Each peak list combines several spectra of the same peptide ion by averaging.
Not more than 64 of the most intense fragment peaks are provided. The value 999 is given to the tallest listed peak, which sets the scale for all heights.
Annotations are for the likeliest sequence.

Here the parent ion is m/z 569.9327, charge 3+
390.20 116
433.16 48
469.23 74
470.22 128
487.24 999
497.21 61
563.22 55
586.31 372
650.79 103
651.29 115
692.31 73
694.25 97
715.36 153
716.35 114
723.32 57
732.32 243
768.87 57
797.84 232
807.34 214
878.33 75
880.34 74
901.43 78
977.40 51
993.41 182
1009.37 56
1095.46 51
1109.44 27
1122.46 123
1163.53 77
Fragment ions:
m/z 390.20: y3 +NEK
m/z 487.24: y4 +P
m/z 586.31: y5 +V
m/z 715.36: y6 +E
m/z 901.43: y7 +W
m/z 1163.53: y9 +FD
m/z 650.79: y10++ +H
m/z 732.32: y11++ +Y
m/z 797.84: y12++ +M
m/z 692.31: b5
m/z 807.34: b6 +D
m/z 993.41: b7 +W
m/z 497.21: b7++
m/z 1122.46: b8 +E
m/z 469.23: y4-H2O
m/z 470.22: y4-NH3
m/z 723.32: y11-H2O++
m/z 563.22: YHFD internal
m/z 651.29: y10++ isotope
m/z 716.35: y6 isotope
Shortlist:
1. LMYHFDWEVPNEK (99%)
Calculated mass: 1706.7763 Da
Explained intensity: 87%
From protein: Cytochrome P450 71C3 (CYP71C3, P93703)
Taxon: Zea mays
Residues whose order the peaks leave open: N11-K13

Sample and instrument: The analysed material came from Zea mays. Peptides were fragmented with CID.